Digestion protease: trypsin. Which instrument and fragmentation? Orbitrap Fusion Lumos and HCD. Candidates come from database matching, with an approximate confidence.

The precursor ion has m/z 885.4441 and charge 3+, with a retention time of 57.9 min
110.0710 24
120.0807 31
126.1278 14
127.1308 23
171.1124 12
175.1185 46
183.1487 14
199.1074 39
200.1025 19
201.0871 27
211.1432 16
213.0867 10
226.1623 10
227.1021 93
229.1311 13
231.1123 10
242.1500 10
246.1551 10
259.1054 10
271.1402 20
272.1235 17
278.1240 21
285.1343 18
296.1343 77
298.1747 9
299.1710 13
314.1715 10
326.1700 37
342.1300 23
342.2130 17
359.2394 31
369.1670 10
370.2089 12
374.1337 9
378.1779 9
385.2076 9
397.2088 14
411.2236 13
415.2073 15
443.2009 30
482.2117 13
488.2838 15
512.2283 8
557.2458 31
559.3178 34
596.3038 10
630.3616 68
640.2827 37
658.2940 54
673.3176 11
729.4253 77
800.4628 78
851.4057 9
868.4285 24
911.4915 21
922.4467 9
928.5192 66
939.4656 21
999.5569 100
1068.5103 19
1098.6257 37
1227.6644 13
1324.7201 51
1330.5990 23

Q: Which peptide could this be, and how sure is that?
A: SAHFNTPLAEFDPEVAQAVAAELAR, probability 99%

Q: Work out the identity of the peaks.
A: 110.0710 -> immonium H; 120.0807 -> immonium F; 171.1124 -> internal VA; 175.1185 -> y1; 183.1487 -> internal PL-CO; 199.1074 -> internal TP; 200.1025 -> internal AQ; 201.0871 -> internal AE; 211.1432 -> internal PL; 213.0867 -> internal DP; 227.1021 -> internal PE; 229.1311 -> y2-NH3; 242.1500 -> internal AVA; 246.1551 -> y2; 271.1402 -> internal AQA; 272.1235 -> internal AAE; 278.1240 -> b3-H2O; 285.1343 -> internal HF; 296.1343 -> b3; 299.1710 -> internal VAQ; 314.1715 -> internal LAE; 326.1700 -> internal PEV; 342.1300 -> internal DPE; 342.2130 -> y3-NH3; 359.2394 -> y3; 369.1670 -> b7-H2O²⁺; 370.2089 -> internal VAQA; 378.1779 -> b7²⁺; 385.2076 -> internal AAEL; 397.2088 -> internal PEVA; 411.2236 -> internal PLAE; 415.2073 -> a4; 443.2009 -> b4; 488.2838 -> y4; 557.2458 -> b5; 559.3178 -> y5; 596.3038 -> internal PEVAQA; 630.3616 -> y6; 640.2827 -> b6-H2O; 658.2940 -> b6; 673.3176 -> internal PLAEFD; 729.4253 -> y7; 800.4628 -> y8; 851.4057 -> b8-NH3; 868.4285 -> b8; 911.4915 -> y9-NH3; 922.4467 -> b9-NH3; 928.5192 -> y9; 939.4656 -> b9; 999.5569 -> y10; 1068.5103 -> b10; 1098.6257 -> y11; 1227.6644 -> y12; 1324.7201 -> y13; 1330.5990 -> b12